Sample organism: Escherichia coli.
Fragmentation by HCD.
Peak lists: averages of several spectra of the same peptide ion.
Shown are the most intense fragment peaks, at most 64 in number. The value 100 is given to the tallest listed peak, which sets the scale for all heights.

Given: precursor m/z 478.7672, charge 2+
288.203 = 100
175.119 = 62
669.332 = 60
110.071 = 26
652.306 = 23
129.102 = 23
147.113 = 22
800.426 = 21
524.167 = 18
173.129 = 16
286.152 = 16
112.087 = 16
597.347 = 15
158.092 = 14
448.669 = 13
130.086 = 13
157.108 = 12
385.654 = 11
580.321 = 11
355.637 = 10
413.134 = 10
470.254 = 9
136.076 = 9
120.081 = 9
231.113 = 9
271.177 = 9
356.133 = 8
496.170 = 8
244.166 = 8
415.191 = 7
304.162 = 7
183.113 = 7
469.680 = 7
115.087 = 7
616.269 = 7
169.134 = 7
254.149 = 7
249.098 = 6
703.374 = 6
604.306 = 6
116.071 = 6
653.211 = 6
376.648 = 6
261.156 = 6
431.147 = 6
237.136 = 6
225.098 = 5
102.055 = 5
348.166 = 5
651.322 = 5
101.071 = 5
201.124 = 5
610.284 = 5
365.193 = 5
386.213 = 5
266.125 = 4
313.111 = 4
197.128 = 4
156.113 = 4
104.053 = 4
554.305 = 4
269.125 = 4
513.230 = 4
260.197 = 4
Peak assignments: 175.119 y1, 288.203 y2, 604.306 y5, 703.374 y6, 800.426 y7, 554.305 b5, 669.332 b6, 157.108 y1-H2O, 158.092 y1-NH3, 271.177 y2-NH3, 237.136 b2-NH3, 651.322 b6-H2O, 652.306 b6-NH3, 470.254 prec-NH3(2+), 169.134 int(PV-CO), 197.128 int(PV), 513.230 int(PVNSD), 112.087 immonium R-NH3
Proposed peptide: RPVNSDLR
Confidence: 0.99
Runners-up: none
Formula: C39H69N15O13; Intensity explained: 48%; Bonds covered: 6 of 7